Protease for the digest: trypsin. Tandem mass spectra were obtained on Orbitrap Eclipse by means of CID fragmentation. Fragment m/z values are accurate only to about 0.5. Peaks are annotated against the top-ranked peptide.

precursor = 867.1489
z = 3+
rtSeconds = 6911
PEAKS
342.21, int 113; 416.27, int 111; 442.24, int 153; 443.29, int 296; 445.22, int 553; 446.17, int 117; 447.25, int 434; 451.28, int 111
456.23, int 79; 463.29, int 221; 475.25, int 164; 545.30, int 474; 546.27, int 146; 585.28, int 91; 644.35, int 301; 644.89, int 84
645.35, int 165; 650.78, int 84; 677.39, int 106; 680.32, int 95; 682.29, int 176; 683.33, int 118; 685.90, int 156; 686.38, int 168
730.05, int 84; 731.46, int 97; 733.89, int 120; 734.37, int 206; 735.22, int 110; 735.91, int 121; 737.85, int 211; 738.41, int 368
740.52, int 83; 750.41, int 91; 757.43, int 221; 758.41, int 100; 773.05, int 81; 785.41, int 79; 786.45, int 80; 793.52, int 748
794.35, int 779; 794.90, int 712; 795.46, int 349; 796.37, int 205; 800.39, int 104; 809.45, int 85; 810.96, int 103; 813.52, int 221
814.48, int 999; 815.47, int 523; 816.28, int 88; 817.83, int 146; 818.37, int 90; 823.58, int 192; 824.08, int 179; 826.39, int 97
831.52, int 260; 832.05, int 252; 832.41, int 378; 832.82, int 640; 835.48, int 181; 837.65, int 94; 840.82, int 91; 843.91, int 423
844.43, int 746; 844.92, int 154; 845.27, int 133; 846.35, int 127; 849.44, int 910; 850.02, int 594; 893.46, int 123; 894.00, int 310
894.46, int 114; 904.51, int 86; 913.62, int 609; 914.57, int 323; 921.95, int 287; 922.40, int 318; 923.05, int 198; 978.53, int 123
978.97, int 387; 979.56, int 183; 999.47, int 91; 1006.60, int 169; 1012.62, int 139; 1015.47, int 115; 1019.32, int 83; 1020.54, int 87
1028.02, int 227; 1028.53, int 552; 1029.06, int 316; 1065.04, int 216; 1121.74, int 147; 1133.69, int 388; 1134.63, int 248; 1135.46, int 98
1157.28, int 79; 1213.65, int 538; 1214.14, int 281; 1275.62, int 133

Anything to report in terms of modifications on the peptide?
Yes, a TMTpro tag on the N-terminus.

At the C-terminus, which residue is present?
Residue: arginine (R).

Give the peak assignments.
416.27 -> y3; 545.30 -> y4; 546.27 -> y4 isotope; 644.35 -> y5; 733.89 -> y13++; 737.85 -> b10++; 757.43 -> y6; 758.41 -> y6 isotope; 785.41 -> b11-H2O++; 793.52 -> b4; 794.35 -> b11++; 814.48 -> y7; 815.47 -> y7 isotope; 844.43 -> b12++; 893.46 -> b13++; 913.62 -> y8; 914.57 -> y8 isotope; 922.40 -> b14++; 978.97 -> b15++; 1012.62 -> y9; 1028.53 -> b16++; 1133.69 -> b7; 1134.63 -> b7 isotope; 1213.65 -> b19++ or b8-NH3

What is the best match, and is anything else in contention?
[+304.2071]-FVELPENPEDLVVGLVEQLR (firm, 99%)

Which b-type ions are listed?
b4, b7, b10, b11, b12, b13, b14, b15 and b16.

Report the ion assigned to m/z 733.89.
m/z 733.89 is assigned as y13++, that is, the last 13 residues (PEDLVVGLVEQLR), charge 2+.

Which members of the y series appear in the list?
y3, y4, y5, y6, y7, y8, y9 and y13.